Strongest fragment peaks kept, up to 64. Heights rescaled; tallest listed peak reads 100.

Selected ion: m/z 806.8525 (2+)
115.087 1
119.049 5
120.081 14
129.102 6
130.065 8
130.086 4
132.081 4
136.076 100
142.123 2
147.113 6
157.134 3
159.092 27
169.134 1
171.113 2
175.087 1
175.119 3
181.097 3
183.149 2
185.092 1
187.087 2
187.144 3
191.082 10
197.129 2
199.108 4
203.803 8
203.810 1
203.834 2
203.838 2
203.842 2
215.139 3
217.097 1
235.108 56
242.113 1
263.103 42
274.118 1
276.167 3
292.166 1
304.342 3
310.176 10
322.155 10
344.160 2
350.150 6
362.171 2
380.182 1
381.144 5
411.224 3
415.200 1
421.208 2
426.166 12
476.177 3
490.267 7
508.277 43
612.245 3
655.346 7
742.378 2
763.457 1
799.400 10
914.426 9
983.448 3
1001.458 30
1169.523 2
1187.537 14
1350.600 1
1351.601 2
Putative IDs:
* DFYWSDGSFPTYK [0.99]
Modifications: none | Molecular formula: C78H97N15O23 | Calculated mass: 1611.6882 Da | Precursor error: +1.4 ppm | Intensity explained: 83% | Backbone bonds with an ion: 11 of 12 | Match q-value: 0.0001 | Measured neutral mass: 1611.690 Da
What each peak is: imm(Y) = 136.076; a2+ = 235.108; y4+ = 508.277; b2+ = 263.103; y9+ = 1001.458; imm(W) = 159.092; y10+ = 1187.537; imm(F) = 120.081; b3+ = 426.166; y7+ = 799.400; y2+ = 310.176; int(YW-CO) = 322.155; y8+ = 914.426; y5+ = 655.346; y4-H2O+ = 490.267; int(YW) = 350.150; y1+ = 147.113; y1-H2O+ = 129.102; y1-NH3+ = 130.086; int(PT) = 199.108; int(PT-H2O) = 181.097; y3+ = 411.224; y9-H2O+ = 983.448; b4+ = 612.245; y10-H2O+ = 1169.523; int(PT-CO) = 171.113; y6+ = 742.378; int(PTY) = 362.171; int(PTY-H2O) = 344.160; y11+ = 1350.600; int(WS) = 274.118; y2-H2O+ = 292.166

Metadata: Protease: trypsin. Tandem mass spectra were obtained on Q Exactive.